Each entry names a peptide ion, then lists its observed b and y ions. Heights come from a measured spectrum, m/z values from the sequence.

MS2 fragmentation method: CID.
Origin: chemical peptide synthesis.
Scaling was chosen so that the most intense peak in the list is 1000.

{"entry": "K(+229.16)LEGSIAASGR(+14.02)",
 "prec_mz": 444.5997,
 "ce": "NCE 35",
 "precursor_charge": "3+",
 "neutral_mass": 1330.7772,
 "mz_values": [189.135, 246.156, 294.677, 300.700, 329.210, 333.188, 338.193, 366.704, 372.726, 404.225, 429.268, 431.225, 464.787, 471.349, 475.262, 487.767, 500.305, 543.821, 572.332, 588.346, 600.392, 744.445],
 "intensity_values": [60, 100, 50, 20, 10, 110, 20, 40, 50, 250, 1000, 50, 420, 30, 570, 20, 140, 160, 30, 50, 20, 20],
 "annotation": ["y1", "y2", "y6++", "b3++", "b4++", "y3", "y7++", "y8++", "b5++", "y4", "b6++", "y9++", "b7++", "b2", "y5", "y10++", "b8++", "b9++", "b10++", "y6", "b3", "b5"]}

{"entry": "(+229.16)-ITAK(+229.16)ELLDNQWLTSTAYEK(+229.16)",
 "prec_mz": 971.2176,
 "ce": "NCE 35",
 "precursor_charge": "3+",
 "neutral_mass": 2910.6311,
 "mz_values": [343.254, 376.276, 436.802, 444.302, 501.323, 505.318, 515.339, 557.865, 614.407, 664.358, 668.382, 671.921, 728.942, 739.419, 792.972, 840.466, 842.923, 872.597, 886.011, 899.465, 927.498, 942.553, 993.077, 1001.640, 1020.528, 1028.546, 1036.593, 1087.117, 1114.724, 1122.636, 1141.630, 1199.157, 1204.167, 1227.808, 1234.676, 1268.689, 1285.199, 1327.710, 1342.835, 1455.768, 1456.878, 1569.811, 1584.936, 1684.838, 1771.015, 1797.922, 1884.099, 1911.006],
 "intensity_values": [40, 170, 40, 30, 200, 170, 30, 80, 120, 10, 470, 860, 170, 410, 800, 340, 20, 330, 580, 20, 490, 440, 260, 80, 10, 1000, 50, 50, 200, 130, 500, 10, 140, 90, 40, 210, 190, 250, 170, 30, 70, 210, 60, 40, 20, 20, 10, 10],
 "annotation": ["b1", "y1", "b4++", "b2", "b5++", "y2", "b3", "b6++", "b7++", "y9++", "y3", "b8++", "b9++", "y4", "b10++", "y5", "y12++", "b4", "b11++", "y13++", "y6", "b12++", "b13++", "b5", "y15++", "y7", "b14++", "b15++", "b6", "b16++", "y8", "y16++", "b17++", "b7", "y17++", "b18++", "y18++", "y9", "b8", "y10", "b9", "y11", "b10", "y12", "b11", "y13", "b12", "y14"]}

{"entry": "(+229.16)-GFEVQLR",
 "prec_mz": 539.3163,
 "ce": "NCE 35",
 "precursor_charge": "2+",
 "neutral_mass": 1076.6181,
 "mz_values": [175.119, 287.192, 288.203, 416.262, 434.260, 515.330, 563.303, 644.373, 662.371, 790.430, 791.441, 903.514],
 "intensity_values": [170, 80, 50, 40, 200, 730, 1000, 120, 480, 880, 360, 410],
 "annotation": ["y1", "b1", "y2", "y3", "b2", "y4", "b3", "y5", "b4", "b5", "y6", "b6"]}

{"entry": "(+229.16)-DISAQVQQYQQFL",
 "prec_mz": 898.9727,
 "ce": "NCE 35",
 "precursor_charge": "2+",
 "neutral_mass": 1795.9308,
 "mz_values": [345.197, 407.229, 458.281, 535.287, 545.313, 616.350, 698.351, 744.409, 826.409, 843.477, 954.468, 971.536, 1053.536, 1099.594, 1181.595, 1252.632, 1262.658, 1339.664, 1390.716, 1452.748, 1518.775],
 "intensity_values": [167, 42, 125, 83, 208, 250, 167, 333, 292, 1000, 500, 542, 167, 542, 167, 83, 417, 167, 250, 42, 42],
 "annotation": ["b1", "y3", "b2", "y4", "b3", "b4", "y5", "b5", "y6", "b6", "y7", "b7", "y8", "b8", "y9", "y10", "b9", "y11", "b10", "y12", "b11"]}

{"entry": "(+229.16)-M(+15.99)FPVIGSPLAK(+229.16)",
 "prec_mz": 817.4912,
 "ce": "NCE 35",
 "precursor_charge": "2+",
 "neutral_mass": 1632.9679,
 "mz_values": [376.276, 377.206, 447.313, 524.274, 555.858, 560.397, 621.327, 629.392, 657.450, 720.395, 744.482, 801.503, 833.479, 890.501, 914.587, 977.533, 1013.656, 1110.708, 1187.670, 1257.777, 1258.707],
 "intensity_values": [170, 190, 130, 230, 20, 20, 20, 90, 520, 130, 140, 390, 210, 60, 370, 150, 60, 1000, 50, 290, 220],
 "annotation": ["y1", "b1", "y2", "b2", "y9++", "y3", "b3", "y10++", "y4", "b4", "y5", "y6", "b5", "b6", "y7", "b7", "y8", "y9", "b9", "y10", "b10"]}

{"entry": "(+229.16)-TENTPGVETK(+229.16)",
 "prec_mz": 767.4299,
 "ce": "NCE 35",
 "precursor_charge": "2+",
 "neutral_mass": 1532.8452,
 "mz_values": [331.218, 376.276, 460.260, 477.323, 480.782, 574.303, 602.325, 606.366, 675.351, 705.434, 829.425, 859.509, 928.494, 960.556, 1057.536, 1074.599, 1158.584, 1203.642],
 "intensity_values": [70, 150, 200, 320, 10, 260, 10, 180, 450, 80, 50, 1000, 140, 130, 230, 180, 60, 70],
 "annotation": ["b1", "y1", "b2", "y2", "y7++", "b3", "y9++", "y3", "b4", "y4", "b6", "y6", "b7", "y7", "b8", "y8", "b9", "y9"]}

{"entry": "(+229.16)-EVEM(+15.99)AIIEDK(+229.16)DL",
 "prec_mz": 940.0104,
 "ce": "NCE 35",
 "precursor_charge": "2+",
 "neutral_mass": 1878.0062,
 "mz_values": [359.213, 458.281, 587.324, 604.387, 646.852, 711.373, 719.414, 734.359, 805.396, 816.950, 848.456, 874.463, 918.480, 961.540, 1031.564, 1074.624, 1145.661, 1160.607, 1275.634, 1292.697, 1421.740, 1520.808],
 "intensity_values": [74, 93, 167, 593, 56, 56, 167, 56, 111, 204, 259, 1000, 333, 278, 93, 130, 93, 111, 370, 74, 93, 111],
 "annotation": ["b1", "b2", "b3", "y3", "y9++", "y10++", "y4", "b4", "b5", "b10++", "y5", "b11++", "b6", "y6", "b7", "y7", "y8", "b8", "b9", "y9", "y10", "y11"]}

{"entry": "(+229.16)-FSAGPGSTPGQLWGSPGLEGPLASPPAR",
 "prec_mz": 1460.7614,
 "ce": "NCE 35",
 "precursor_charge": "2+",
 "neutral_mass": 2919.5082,
 "mz_values": [440.262, 464.271, 527.294, 535.308, 592.329, 598.331, 689.382, 746.403, 808.468, 833.435, 865.489, 916.986, 934.483, 994.532, 1088.557, 1107.616, 1164.637, 1165.100, 1193.611, 1216.616, 1261.690, 1329.700, 1348.722, 1405.743, 1515.779, 1572.801, 1591.823, 1659.833, 1704.907, 1813.907, 1832.965, 1889.987, 1926.991, 1987.040],
 "intensity_values": [80, 80, 60, 140, 200, 60, 20, 140, 90, 230, 720, 10, 440, 200, 60, 80, 110, 20, 30, 240, 1000, 260, 200, 750, 170, 130, 450, 320, 250, 30, 20, 70, 70, 800],
 "annotation": ["y4", "b2", "y5", "b3", "b4", "y6", "b5", "b6", "y8", "b7", "y9", "y18++", "b8", "y10", "b10", "y11", "y12", "y24++", "y25++", "b11", "y13", "b12", "y14", "y15", "b13", "b14", "y16", "b15", "y17", "b17", "y18", "y19", "b18", "y20"]}

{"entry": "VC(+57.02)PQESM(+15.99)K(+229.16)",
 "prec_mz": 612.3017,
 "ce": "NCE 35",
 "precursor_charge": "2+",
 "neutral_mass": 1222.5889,
 "mz_values": [260.106, 376.276, 482.752, 523.311, 562.768, 739.386, 964.497],
 "intensity_values": [40, 20, 1000, 20, 40, 20, 140],
 "annotation": ["b2", "y1", "y6++", "y2", "y7++", "y4", "y6"]}

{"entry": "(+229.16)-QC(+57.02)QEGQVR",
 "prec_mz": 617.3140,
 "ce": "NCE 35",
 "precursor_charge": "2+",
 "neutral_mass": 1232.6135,
 "mz_values": [175.119, 230.137, 274.187, 358.229, 358.688, 402.246, 459.267, 518.259, 588.310, 646.318, 716.369, 775.361, 832.382, 876.399, 960.441, 1059.509],
 "intensity_values": [30, 140, 30, 260, 60, 30, 970, 220, 130, 250, 90, 1000, 140, 470, 580, 350],
 "annotation": ["y1", "y4++", "y2", "b1", "y6++", "y3", "y4", "b2", "y5", "b3", "y6", "b4", "b5", "y7", "b6", "b7"]}

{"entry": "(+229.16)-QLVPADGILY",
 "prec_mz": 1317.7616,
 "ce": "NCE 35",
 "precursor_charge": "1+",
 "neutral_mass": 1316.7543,
 "mz_values": [471.313, 570.381, 580.298, 667.434, 738.471, 748.388, 847.456, 853.498, 910.520, 960.540, 1023.604, 1136.688],
 "intensity_values": [280, 840, 10, 20, 150, 290, 40, 1000, 90, 20, 220, 600],
 "annotation": ["b2", "b3", "y5", "b4", "b5", "y7", "y8", "b6", "b7", "y9", "b8", "b9"]}

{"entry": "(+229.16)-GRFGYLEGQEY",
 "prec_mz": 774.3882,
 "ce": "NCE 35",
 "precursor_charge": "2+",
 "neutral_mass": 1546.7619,
 "mz_values": [311.124, 405.727, 443.293, 462.269, 526.790, 555.301, 590.361, 619.330, 625.246, 631.296, 647.383, 683.851, 738.330, 810.446, 923.530, 1052.573, 1109.594, 1237.653],
 "intensity_values": [10, 20, 30, 50, 390, 70, 30, 380, 20, 20, 30, 1000, 20, 50, 50, 90, 30, 60],
 "annotation": ["y2", "b5++", "b2", "b6++", "b7++", "b8++", "b3", "b9++", "y5", "y10++", "b4", "b10++", "y6", "b5", "b6", "b7", "b8", "b9"]}

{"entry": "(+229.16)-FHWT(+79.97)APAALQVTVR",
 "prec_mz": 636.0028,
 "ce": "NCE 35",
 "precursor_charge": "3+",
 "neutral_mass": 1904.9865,
 "mz_values": [350.692, 375.235, 377.239, 441.199, 474.303, 476.718, 477.790, 513.309, 514.298, 525.244, 560.763, 596.281, 602.362, 603.816, 652.823, 700.377, 715.446, 716.852, 766.387, 786.483, 857.520, 952.428, 954.573, 1025.610],
 "intensity_values": [30, 20, 10, 20, 40, 40, 130, 20, 80, 20, 90, 70, 100, 1000, 20, 10, 70, 50, 20, 70, 40, 40, 190, 30],
 "annotation": ["b3++", "y3", "b1", "b4++", "y4", "b5++", "y9++", "y10++", "b2", "b6++", "b7++", "b8++", "y5", "y11++", "b9++", "b3", "y6", "b10++", "b11++", "y7", "y8", "b5", "y9", "y10"]}